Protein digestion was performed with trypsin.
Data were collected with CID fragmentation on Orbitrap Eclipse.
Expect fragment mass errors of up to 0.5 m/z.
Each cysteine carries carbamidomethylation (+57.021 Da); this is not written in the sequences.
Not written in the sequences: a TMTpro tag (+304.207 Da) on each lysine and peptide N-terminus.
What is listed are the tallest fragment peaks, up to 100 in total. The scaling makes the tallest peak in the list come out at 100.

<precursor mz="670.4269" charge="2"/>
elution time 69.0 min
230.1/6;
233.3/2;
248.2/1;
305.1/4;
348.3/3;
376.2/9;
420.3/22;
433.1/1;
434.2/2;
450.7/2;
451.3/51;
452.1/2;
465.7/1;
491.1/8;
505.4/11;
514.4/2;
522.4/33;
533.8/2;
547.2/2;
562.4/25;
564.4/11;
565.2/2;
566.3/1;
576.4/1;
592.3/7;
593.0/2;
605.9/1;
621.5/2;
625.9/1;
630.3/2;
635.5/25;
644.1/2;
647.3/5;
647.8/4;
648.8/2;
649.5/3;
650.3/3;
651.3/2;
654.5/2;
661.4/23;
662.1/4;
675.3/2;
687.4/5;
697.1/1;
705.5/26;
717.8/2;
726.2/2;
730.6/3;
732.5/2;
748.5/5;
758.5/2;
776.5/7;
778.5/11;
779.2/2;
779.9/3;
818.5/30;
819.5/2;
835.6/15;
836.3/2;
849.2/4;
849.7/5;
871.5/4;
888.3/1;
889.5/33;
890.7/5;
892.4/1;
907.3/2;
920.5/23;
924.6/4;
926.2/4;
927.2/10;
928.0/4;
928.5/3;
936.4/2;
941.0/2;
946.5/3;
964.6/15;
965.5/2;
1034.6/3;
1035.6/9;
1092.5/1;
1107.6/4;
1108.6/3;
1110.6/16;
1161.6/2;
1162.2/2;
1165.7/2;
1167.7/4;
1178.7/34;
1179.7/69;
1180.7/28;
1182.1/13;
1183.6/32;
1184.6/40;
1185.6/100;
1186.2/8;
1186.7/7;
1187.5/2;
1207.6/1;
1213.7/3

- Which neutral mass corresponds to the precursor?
  A neutral mass of 1338.839 Da follows from (m/z − 1.00728) × 2.

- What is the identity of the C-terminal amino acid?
  K, lysine.

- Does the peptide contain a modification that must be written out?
  None.

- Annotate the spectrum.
  348.3	a1
376.2	b1
451.3	y1
505.4	b2
522.4	y2
564.4	a3
592.3	b3
635.5	y3
661.4	precursor-H2O(2+)
687.4	b4-H2O
705.5	b4
730.6	y4-H2O
748.5	y4
818.5	b5
819.5	b5 isotope
835.6	y5
871.5	b6-H2O
889.5	b6
890.7	b6 isotope
964.6	y6
965.5	y6 isotope

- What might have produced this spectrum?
  AESLIAK [98%]

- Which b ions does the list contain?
  b1, b2, b3, b4, b5 and b6.

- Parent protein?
  T-complex protein 1 subunit beta (Cct2, P80314), residues 113 to 119.

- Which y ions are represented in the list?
  y1, y2, y3, y4, y5 and y6.